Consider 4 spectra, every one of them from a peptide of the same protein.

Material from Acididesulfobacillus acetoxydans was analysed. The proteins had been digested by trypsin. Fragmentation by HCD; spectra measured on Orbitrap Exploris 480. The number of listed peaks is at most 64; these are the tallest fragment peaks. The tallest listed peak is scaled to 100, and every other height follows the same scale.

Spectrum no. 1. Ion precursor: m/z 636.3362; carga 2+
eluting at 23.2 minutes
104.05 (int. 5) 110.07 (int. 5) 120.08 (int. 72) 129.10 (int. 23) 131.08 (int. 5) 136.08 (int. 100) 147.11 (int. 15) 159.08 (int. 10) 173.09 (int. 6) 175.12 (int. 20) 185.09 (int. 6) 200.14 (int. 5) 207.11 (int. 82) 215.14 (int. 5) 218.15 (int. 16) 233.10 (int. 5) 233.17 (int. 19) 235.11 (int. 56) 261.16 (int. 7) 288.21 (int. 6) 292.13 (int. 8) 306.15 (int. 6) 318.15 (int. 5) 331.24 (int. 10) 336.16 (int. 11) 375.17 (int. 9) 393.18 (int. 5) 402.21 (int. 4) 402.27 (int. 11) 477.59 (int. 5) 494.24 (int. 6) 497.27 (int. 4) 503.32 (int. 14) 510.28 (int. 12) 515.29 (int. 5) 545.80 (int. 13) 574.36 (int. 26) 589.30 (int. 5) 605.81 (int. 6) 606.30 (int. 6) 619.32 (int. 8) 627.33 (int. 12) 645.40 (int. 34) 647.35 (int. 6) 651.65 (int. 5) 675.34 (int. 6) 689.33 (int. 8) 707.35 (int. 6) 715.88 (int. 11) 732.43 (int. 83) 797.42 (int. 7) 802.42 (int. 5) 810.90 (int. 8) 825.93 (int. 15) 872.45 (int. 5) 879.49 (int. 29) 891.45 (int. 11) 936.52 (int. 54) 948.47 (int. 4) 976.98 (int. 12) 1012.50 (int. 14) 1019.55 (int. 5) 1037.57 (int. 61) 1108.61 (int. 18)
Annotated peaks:
* 120.08 = immonium F
* 129.10 = y1-18
* 131.08 = internal TG-28
* 136.08 = immonium Y
* 147.11 = y1
* 159.08 = internal TG
* 173.09 = internal AT
* 200.14 = y2-18
* 207.11 = a2
* 218.15 = y2
* 235.11 = b2
* 292.13 = internal GFS
* 306.15 = internal TGF
* 318.15 = b3-18
* 331.24 = y3
* 336.16 = b3
* 375.17 = b4-18
* 393.18 = b4
* 402.27 = y4
* 503.32 = y5
* 510.28 = y11-18^2+
* 545.80 = y12-18^2+
* 574.36 = y6
* 627.33 = prec-18^2+
* 645.40 = y7
* 732.43 = y8
* 879.49 = y9
* 936.52 = y10
* 1037.57 = y11
* 1108.61 = y12
Possible peptides:
1. YATGFSAATALAK [99%]

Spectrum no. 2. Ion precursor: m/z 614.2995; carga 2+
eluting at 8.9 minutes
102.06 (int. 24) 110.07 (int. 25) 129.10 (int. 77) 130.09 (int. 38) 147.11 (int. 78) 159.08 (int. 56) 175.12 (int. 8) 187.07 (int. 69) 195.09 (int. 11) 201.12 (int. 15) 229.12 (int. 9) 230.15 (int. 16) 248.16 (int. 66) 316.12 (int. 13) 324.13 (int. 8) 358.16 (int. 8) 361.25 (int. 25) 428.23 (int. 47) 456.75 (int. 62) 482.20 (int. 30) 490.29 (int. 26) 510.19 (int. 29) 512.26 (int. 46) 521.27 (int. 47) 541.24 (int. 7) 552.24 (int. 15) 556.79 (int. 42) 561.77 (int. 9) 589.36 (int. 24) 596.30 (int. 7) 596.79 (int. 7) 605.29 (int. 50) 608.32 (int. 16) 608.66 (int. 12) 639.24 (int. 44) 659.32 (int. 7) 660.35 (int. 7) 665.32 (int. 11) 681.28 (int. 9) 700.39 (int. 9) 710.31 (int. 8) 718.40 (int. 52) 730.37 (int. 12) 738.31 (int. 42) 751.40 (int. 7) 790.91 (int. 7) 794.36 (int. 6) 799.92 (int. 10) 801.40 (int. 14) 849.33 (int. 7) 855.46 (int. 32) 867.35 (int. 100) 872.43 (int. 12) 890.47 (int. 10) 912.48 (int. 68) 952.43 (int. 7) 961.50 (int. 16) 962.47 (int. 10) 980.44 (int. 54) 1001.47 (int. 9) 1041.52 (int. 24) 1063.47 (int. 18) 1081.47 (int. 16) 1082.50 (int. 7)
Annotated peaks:
* 102.06 = immonium E
* 110.07 = immonium H
* 129.10 = y1-18
* 130.09 = y1-17
* 147.11 = y1
* 159.08 = a2
* 187.07 = b2
* 195.09 = internal GH
* 201.12 = internal EV-28
* 229.12 = internal EV
* 230.15 = y2-18
* 248.16 = y2
* 316.12 = b3
* 324.13 = internal EGH
* 358.16 = internal EVE
* 361.25 = y3
* 428.23 = y7^2+
* 456.75 = y8^2+
* 482.20 = a5
* 490.29 = y4
* 510.19 = b5
* 512.26 = y9-18^2+
* 521.27 = y9^2+
* 556.79 = y10^2+
* 589.36 = y5
* 605.29 = prec-18^2+
* 639.24 = b6
* 700.39 = y6-18
* 718.40 = y6
* 738.31 = b7
* 855.46 = y7
* 867.35 = b8
* 912.48 = y8
* 980.44 = b9
* 1041.52 = y9
* 1063.47 = b10-18
Possible peptides:
1. DAEGHEVELTK [99%]

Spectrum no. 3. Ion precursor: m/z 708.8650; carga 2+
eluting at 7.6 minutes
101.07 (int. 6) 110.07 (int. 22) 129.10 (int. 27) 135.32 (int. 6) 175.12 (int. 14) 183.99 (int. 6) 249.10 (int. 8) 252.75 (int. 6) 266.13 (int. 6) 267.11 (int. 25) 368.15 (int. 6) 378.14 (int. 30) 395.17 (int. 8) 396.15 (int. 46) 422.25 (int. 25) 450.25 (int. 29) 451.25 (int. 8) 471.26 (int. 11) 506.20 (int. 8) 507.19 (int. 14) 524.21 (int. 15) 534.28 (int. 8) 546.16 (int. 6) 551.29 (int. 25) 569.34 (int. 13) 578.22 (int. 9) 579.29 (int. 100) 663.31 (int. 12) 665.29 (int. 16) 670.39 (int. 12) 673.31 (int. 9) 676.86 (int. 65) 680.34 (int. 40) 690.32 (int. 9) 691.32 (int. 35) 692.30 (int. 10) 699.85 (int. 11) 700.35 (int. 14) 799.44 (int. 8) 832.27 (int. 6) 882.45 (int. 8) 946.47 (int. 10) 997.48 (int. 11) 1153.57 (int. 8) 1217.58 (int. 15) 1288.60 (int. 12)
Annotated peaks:
* 175.12 = y1
* 471.26 = b5
* 569.34 = y5
* 670.39 = y6
* 676.86 = prec-64^2+
* 699.85 = prec-18^2+
* 700.35 = prec-17^2+
* 799.44 = y7
* 946.47 = y8
* 1217.58 = y11
Possible peptides:
1. KAGVDM[Oxidation]ETPTPVR [99%]

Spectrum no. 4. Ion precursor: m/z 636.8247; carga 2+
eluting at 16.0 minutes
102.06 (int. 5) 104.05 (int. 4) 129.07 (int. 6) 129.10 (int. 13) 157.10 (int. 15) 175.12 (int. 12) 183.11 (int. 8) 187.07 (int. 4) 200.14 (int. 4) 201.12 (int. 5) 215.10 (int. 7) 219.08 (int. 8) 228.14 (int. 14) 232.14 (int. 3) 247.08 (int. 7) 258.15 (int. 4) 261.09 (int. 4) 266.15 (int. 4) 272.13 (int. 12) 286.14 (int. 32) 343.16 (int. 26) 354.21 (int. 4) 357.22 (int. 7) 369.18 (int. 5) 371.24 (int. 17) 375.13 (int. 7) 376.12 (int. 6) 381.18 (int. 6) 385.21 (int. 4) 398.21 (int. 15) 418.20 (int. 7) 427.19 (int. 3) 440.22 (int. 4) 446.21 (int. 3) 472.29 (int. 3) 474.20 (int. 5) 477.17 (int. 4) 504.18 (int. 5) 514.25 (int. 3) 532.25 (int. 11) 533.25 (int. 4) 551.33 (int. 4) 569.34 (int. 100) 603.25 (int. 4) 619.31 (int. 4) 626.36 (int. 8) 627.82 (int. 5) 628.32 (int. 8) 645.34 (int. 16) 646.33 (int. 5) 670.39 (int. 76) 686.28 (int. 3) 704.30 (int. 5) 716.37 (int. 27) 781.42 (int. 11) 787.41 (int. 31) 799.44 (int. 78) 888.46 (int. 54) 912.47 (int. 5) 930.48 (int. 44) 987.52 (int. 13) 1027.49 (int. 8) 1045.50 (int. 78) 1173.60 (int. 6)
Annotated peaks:
* 102.06 = immonium E
* 104.05 = immonium M
* 129.07 = b2
* 175.12 = y1
* 200.14 = a3
* 215.10 = internal VD
* 219.08 = internal DM-28
* 228.14 = b3
* 247.08 = internal DM
* 261.09 = internal ME
* 272.13 = internal GVD
* 343.16 = b4
* 354.21 = y3-17
* 371.24 = y3
* 376.12 = internal DME
* 446.21 = a5
* 472.29 = y4
* 474.20 = b5
* 477.17 = internal DMET
* 514.25 = y9-18^2+
* 551.33 = y5-18
* 569.34 = y5
* 603.25 = b6
* 627.82 = prec-18^2+
* 670.39 = y6
* 686.28 = b7-18
* 704.30 = b7
* 781.42 = y7-18
* 799.44 = y7
* 912.47 = y8-18
* 930.48 = y8
* 1027.49 = y9-18
* 1045.50 = y9
Possible peptides:
1. AGVDMETPTPVR [90%]
Likely also present: VGEVTAALNGEGR (2+), giving b2 157.10, y2 232.14, b3 286.14, b4 385.21, y4 418.20, y5 532.25, y6 645.34, y7 716.37, y8 787.41, y9 888.46, y10 987.52, y12 1173.60

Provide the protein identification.
Oligopeptidase F (DEACI_1797, A0A8S0WN92).

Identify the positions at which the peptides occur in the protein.
DAEGHEVELTK (189-199), YATGFSAATALAK (526-538), KAGVDMETPTPVR (569-581), AGVDMETPTPVR (570-581).

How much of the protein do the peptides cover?
Of the 603 residues in the protein, the peptides cover 37, or 6%.